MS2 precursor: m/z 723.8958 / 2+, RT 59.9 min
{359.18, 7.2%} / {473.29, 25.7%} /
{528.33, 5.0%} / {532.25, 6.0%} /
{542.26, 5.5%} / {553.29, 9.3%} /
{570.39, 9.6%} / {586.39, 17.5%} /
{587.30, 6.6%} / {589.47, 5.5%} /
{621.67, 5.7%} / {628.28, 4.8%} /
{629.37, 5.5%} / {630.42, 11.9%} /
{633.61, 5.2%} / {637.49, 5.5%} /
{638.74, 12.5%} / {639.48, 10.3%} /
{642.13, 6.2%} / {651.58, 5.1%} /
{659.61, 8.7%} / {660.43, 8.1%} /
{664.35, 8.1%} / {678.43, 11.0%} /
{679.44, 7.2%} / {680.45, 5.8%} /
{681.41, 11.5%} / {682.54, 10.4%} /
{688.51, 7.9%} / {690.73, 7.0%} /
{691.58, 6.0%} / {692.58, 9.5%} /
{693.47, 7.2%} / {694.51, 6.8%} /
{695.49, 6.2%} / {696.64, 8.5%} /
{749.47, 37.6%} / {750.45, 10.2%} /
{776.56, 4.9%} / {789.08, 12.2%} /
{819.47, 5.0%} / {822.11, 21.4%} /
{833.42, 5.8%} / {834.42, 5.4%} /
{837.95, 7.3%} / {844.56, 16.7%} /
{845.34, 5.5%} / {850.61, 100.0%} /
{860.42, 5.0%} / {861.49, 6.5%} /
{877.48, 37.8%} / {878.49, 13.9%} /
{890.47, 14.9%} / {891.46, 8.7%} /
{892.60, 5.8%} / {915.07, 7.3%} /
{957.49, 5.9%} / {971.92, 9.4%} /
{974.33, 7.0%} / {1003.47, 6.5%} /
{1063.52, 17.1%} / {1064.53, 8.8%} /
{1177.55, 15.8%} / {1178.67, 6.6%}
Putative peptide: AVVNWQYLNALR
Match confidence: confident
PTMs: none | Molecular formula: C67H103N19O17 | Calculated monoisotopic mass: 1445.7779 Da | Bond coverage: 8 of 11 | Protein: Nucleolar complex protein 2 (TCDM_09885, V5B4B0) | Location: 377-388 | Precursor neutral mass: 1445.777 Da | Residues the ladder does not order: A10-R12
Annotation:
ion	m/z
y3	359.18
y4	473.29
y8²⁺	532.25
a5	542.26
b5-NH3	553.29
b5	570.39
y5	586.39
y5 iso1	587.30
y9²⁺	589.47
b6-NH3	681.41
y11²⁺	688.51
y6	749.47
y6 iso1	750.45
a7	833.42
y7-NH3	860.42
b7	861.49
y7	877.48
y7 iso1	878.49
b8-NH3	957.49
y8	1063.52
y8 iso1	1064.53
y9	1177.55
y9 iso1	1178.67

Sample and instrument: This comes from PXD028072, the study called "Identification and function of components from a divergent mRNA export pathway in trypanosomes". This one is from Trypanosoma cruzi Dm28c. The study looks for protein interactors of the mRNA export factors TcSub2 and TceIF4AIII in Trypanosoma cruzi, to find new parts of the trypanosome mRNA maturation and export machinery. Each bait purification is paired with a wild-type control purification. Sample conditions: strain: Dm28c; genotype: wild type. The peptides come from proteins digested with trypsin. Acquired on LTQ Orbitrap XL ETD. Fragment masses are of low resolution, good to about 0.5 m/z.